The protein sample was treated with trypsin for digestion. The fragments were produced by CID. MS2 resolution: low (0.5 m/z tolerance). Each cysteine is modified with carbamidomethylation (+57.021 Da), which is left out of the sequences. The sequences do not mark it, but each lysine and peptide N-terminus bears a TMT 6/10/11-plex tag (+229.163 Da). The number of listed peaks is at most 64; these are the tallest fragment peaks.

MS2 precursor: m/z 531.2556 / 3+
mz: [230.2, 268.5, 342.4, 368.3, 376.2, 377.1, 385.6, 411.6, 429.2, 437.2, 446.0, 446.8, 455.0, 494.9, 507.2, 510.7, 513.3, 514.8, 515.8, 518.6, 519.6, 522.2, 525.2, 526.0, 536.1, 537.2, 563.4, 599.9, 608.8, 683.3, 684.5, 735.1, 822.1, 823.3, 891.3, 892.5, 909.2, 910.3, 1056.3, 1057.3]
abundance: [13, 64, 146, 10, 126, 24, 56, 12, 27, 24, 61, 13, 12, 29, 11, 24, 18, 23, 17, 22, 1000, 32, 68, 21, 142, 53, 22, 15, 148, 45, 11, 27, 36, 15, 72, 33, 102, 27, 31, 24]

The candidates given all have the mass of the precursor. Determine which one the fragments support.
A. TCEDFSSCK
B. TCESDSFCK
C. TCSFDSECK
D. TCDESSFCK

D (TCDESSFCK).

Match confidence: 99%
Marked peaks: 268.5 y2^2+; 342.4 y3^2+; 376.2 y1; 377.1 y1 13C; 385.6 y4^2+; 429.2 y5^2+; 446.0 b6-H2O^2+; 519.6 b7-H2O^2+; 525.2 parent-H2O^3+; 536.1 y2; 537.2 y2 13C; 608.8 b8^2+; 683.3 y3; 735.1 b4; 822.1 b5; 823.3 b5 13C; 891.3 b6-H2O; 909.2 b6; 910.3 b6 13C; 1056.3 b7; 1057.3 b7 13C